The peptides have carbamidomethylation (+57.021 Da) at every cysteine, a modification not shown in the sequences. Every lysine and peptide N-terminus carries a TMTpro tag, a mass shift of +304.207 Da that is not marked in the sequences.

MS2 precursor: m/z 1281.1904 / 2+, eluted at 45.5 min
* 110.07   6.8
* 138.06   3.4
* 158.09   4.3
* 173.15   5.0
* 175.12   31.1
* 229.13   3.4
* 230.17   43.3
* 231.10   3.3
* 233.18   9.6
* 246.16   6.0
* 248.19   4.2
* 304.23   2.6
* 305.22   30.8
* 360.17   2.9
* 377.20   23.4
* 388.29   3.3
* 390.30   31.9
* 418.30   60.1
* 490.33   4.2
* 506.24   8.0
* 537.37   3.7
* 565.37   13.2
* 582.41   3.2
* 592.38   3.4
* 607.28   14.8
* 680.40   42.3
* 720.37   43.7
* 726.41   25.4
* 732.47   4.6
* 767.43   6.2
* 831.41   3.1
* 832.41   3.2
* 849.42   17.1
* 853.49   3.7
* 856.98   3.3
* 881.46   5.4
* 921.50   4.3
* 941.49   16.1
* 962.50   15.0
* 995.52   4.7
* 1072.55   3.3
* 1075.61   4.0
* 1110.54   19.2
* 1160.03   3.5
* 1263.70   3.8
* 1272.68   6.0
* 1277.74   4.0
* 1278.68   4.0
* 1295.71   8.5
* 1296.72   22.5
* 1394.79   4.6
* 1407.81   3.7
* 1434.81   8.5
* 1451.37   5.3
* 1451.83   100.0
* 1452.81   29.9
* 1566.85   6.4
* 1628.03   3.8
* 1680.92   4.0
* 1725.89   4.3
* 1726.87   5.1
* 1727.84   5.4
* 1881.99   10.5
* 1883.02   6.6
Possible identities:
1) LFDSNNDGKLELTEMAR (confidence 99%)
Chemical formula: C98[13C]14H183N25[15N]4O36S
Intensity explained: 74%
Protein match: Calbindin (Calb1, P12658)
Location: 153-169
Neutral mass: 2560.366 Da
Fragment matches: {"y1-NH3": 158.09, "y1": 175.12, "y2-NH3": 229.13, "int(TE)": 231.10, "y2": 246.16, "cleaved tag": 305.22, "y3-NH3": 360.17, "y3": 377.20, "a1": 390.30, "b1": 418.30, "int(GK)": 490.33, "y4": 506.24, "a2": 537.37, "b2": 565.37, "y5": 607.28, "b3": 680.40, "y6": 720.37, "y10 2+": 726.41, "b4": 767.43, "y7-H2O": 831.41, "y7-H2O iso1": 832.41, "y7": 849.42, "b10 2+": 856.98, "b5": 881.46, "b11 2+": 921.50, "y14 2+": 941.49, "y8": 962.50, "b6": 995.52, "y16 2+": 1072.55, "b7": 1110.54, "prec-NH3 2+": 1272.68, "y9": 1394.79, "y10-NH3": 1434.81, "y10": 1451.83, "y11": 1566.85, "y12": 1680.92, "y14": 1881.99}

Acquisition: The sample was sourced from Mus musculus. Sample details: material: medial prefrontal cortex. Digestion protease: trypsin. The experiment used Orbitrap Fusion Lumos as its mass spectrometer.